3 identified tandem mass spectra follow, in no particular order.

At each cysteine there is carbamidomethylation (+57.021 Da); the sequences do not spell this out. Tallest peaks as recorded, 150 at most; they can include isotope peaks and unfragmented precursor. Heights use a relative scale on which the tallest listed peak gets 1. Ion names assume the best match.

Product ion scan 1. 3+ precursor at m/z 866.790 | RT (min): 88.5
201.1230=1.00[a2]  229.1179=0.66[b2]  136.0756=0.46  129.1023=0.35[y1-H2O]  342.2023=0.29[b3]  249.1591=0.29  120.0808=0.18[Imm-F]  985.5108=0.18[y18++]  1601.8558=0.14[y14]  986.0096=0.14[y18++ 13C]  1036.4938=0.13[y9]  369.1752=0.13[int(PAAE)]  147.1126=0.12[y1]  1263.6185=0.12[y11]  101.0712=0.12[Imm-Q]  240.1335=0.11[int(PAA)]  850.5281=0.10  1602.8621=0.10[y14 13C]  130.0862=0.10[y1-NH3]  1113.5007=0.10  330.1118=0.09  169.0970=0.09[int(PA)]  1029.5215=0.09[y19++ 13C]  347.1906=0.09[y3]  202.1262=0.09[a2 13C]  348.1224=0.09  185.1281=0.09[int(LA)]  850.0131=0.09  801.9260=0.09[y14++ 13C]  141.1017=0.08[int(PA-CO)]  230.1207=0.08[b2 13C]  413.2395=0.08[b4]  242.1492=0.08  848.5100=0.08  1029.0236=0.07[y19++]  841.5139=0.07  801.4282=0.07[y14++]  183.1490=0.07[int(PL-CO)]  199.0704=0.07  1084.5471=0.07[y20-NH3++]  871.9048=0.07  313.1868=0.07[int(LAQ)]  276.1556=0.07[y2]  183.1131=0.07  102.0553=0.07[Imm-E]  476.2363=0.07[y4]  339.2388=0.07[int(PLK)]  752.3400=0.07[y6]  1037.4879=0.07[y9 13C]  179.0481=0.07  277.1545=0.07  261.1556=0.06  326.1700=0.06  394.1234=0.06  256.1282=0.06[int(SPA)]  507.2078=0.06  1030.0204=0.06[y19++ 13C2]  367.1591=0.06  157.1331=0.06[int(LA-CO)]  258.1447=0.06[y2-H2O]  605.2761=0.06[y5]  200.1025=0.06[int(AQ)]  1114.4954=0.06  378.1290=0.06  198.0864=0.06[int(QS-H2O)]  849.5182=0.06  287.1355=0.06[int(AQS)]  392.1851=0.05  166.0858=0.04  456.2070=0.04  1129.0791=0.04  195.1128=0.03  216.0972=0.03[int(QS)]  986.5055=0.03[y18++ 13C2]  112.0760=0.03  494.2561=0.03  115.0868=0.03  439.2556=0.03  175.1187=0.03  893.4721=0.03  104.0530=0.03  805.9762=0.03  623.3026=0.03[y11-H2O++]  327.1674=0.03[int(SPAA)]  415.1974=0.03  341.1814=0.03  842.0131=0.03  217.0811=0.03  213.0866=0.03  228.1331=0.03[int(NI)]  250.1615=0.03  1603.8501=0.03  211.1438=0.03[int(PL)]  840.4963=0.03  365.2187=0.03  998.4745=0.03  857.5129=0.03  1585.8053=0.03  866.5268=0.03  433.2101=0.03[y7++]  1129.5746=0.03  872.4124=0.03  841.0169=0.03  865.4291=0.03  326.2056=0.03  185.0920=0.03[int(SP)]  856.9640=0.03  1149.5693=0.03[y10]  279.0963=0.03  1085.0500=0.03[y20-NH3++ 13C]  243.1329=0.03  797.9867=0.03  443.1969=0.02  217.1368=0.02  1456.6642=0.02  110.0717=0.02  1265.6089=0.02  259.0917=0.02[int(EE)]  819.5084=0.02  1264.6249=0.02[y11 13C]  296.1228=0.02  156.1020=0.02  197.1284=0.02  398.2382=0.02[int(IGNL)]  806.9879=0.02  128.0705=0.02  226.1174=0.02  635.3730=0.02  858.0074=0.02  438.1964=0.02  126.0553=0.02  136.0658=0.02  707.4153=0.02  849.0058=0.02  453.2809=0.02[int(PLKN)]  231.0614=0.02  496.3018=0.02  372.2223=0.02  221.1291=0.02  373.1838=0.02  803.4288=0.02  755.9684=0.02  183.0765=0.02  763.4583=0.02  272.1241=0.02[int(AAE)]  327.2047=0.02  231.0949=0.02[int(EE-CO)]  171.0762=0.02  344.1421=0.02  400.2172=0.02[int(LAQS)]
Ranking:
- DILAQSPAAEPLKNIGNLFEEAEK isolated at M+1: highly likely, 90%
Calculated mass: 2596.3384 Da

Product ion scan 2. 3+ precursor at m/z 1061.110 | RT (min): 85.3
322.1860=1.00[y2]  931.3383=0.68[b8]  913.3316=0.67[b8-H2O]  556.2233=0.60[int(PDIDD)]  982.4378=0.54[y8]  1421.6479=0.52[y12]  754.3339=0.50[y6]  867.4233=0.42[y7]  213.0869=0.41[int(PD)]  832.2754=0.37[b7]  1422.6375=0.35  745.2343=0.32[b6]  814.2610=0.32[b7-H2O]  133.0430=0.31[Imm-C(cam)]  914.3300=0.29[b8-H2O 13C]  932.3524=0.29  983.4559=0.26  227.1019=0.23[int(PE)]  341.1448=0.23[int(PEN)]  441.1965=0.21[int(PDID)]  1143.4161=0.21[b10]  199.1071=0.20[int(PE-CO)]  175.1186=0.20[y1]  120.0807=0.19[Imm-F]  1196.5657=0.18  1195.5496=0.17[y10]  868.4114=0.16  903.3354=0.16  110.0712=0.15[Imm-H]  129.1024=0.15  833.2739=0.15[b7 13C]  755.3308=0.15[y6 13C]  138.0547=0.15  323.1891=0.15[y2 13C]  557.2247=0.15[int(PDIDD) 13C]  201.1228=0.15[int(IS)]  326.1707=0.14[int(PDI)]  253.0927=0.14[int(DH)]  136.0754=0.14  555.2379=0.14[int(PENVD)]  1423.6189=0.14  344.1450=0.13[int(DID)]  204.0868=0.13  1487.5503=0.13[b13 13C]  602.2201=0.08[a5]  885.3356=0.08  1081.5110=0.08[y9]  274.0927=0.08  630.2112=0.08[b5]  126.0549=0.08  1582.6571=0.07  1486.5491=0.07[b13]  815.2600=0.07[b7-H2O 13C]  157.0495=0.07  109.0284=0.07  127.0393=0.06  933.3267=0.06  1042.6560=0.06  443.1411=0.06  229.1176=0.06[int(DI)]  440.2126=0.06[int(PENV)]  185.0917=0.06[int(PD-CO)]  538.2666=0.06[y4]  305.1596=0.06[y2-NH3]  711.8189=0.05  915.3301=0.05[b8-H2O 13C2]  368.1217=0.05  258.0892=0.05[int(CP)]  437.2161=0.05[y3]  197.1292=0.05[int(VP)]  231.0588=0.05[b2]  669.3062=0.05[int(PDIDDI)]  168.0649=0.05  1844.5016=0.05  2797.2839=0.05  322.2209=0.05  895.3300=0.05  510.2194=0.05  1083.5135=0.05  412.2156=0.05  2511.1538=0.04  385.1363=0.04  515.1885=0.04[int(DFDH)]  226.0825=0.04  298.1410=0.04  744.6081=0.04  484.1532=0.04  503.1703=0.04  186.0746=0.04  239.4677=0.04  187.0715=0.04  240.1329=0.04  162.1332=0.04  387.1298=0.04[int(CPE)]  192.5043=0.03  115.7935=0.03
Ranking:
- DDFDHDSVPDIDDICPENVDISETDFR isolated at M+1: highly likely, 90%
Calculated mass: 3179.3149 Da

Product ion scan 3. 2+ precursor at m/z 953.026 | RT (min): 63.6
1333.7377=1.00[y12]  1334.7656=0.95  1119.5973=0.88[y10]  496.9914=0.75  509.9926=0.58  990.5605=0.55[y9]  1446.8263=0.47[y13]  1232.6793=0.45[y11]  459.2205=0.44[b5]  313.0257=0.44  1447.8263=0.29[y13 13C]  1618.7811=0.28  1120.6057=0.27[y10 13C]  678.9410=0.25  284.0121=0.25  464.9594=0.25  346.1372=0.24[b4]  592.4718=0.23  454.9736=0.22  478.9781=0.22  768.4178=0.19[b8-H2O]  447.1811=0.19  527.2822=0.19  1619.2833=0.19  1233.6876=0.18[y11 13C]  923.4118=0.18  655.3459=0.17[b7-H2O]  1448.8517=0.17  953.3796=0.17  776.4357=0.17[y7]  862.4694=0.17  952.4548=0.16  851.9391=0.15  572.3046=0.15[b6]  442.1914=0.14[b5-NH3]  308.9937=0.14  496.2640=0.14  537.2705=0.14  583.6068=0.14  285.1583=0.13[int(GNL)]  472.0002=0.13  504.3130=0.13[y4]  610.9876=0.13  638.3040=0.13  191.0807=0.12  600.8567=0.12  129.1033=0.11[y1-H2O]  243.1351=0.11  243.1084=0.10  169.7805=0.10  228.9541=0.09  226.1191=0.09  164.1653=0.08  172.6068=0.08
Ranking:
- SSGNLLTIETLNGTMILK: highly likely, 90%
Calculated mass: 1904.0289 Da

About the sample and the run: Organism(s): Homo sapiens. Cleaved with trypsin. The method of fragmentation was HCD.